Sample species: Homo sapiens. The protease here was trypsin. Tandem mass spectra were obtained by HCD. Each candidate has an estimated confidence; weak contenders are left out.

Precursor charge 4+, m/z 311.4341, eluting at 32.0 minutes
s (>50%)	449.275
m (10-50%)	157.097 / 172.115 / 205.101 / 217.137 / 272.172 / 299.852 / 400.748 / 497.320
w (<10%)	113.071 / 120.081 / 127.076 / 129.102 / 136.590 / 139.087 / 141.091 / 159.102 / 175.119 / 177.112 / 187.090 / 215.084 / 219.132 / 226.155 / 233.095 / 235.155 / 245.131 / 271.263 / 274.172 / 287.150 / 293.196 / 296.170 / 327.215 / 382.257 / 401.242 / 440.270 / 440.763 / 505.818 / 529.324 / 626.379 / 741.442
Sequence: TMIPFRPKPR
Match confidence: 0.99
Modified residues: none | Elemental formula: C57H95N17O12S | Theoretical neutral mass: 1241.7067 Da | Mass error: +0.5 ppm | Matched intensity: 74% | Backbone bonds with an ion: 7 of 9 | From protein: ATP-binding cassette sub-family C member 11 (ABCC11, Q96J66) | Residues: 70-79 | Protein's organism: Homo sapiens | Observed mass: 1241.707 Da
Annotation:
449.275 → y7 2+
217.137 → int MI-CO
205.101 → a2
299.852 → y7 3+
400.748 → y6 2+
272.172 → y2
497.320 → y4
175.119 → y1
440.763 → y7-NH3 2+
245.131 → int MI
233.095 → b2
626.379 → int PFRPK
505.818 → y8 2+
226.155 → int PK
120.081 → imm F
136.590 → y2 2+
327.215 → y5 2+
382.257 → y3-H2O
215.084 → b2-H2O
529.324 → int FRPK